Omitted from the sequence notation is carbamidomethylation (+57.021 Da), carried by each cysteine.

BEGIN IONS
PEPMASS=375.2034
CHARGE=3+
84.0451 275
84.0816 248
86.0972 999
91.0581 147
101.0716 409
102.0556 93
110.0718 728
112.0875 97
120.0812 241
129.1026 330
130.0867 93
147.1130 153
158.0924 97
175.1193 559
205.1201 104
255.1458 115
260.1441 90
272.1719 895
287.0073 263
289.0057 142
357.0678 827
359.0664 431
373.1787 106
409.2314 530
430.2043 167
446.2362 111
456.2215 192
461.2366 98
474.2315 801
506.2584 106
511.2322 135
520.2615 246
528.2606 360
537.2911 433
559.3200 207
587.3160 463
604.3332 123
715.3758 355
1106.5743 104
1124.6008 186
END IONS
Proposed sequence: RDTTLQHPR (very high, 99%)
PTMs: none | Molecular formula: C46H78N18O15 | Explained intensity: 63% | Cleavages seen: 5 of 8 | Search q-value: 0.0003 | Observed mass: 1122.588 Da | Residues the ladder does not order: R1-T4
What each peak is:
86.0972  imm. L/I
272.1719  y2
474.2315  b4
110.0718  imm. H
175.1193  y1
409.2314  y3
587.3160  b5
537.2911  y4
101.0716  imm. Q
715.3758  b6
84.0451  imm. Q-NH3
520.2615  y4-NH3
559.3200  a5
456.2215  b4-H2O
255.1458  y2-NH3
446.2362  a4
205.1201  y3++
112.0875  imm. R-NH3
158.0924  y1-NH3

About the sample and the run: The sample was taken from Enterobacter cloacae. Conditions of this sample: strain: ATCC 23355; material: cell lysate; extract: streptavidin enrichment of click-labelled proteins. The proteins underwent trypsin digestion. Measurements were performed with Q Exactive Plus as the instrument. Fragments with a clear isotope pattern were recalculated as singly charged ions.